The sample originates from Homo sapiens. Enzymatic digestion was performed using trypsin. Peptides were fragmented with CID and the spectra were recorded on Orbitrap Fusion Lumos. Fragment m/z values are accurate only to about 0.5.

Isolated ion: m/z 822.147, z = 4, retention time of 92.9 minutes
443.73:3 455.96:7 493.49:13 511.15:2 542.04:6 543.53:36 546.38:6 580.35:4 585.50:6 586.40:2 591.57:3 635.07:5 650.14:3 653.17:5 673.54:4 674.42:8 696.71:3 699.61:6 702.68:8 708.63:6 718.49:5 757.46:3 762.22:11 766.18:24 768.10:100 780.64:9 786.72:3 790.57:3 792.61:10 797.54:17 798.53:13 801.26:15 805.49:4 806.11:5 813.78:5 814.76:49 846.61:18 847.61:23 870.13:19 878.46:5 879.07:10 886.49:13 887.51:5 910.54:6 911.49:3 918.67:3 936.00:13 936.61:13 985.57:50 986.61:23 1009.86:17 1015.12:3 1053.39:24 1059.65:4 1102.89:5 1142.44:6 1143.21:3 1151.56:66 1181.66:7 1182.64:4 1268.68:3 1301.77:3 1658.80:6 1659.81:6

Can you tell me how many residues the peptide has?
The peptide is 27 residues long.

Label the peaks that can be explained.
910.54 (y5); 455.96 (y5(2+)); 814.76 (y12(2+)); 936.00 (y14(2+) +DQ); 1009.86 (y15(2+) +F); 1053.39 (y16(2+) +S); 1151.56 (y18(2+) +PV); 768.10 (y18(3+)); 886.49 (b8); 443.73 (b8(2+)); 985.57 (b9 +V); 493.49 (b9(2+)); 1181.66 (b11 +PV); 1268.68 (b12 +S); 1658.80 (b15 +FDQ); 766.18 (b14(2+) or y11(2+)); 887.51 (b8 M+1); 911.49 (y5 M+1); 986.61 (b9 M+1); 1182.64 (b11 M+1); 1659.81 (b15 M+1)

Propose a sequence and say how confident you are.
SRPSEAEEVPVSFDQPPEGSHLPC[Carbamidomethyl]YNK[TMT6plex]
Confidence: 0.99
Competing matches: nothing close

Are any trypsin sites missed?
Missed cleavages: none.

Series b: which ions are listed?
b8, b9, b11, b12 and b15.

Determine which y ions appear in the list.
y5, y12, y14, y15, y16 and y18.

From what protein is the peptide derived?
CapZ-interacting protein (RCSD1, Q6JBY9), residues 132 to 158.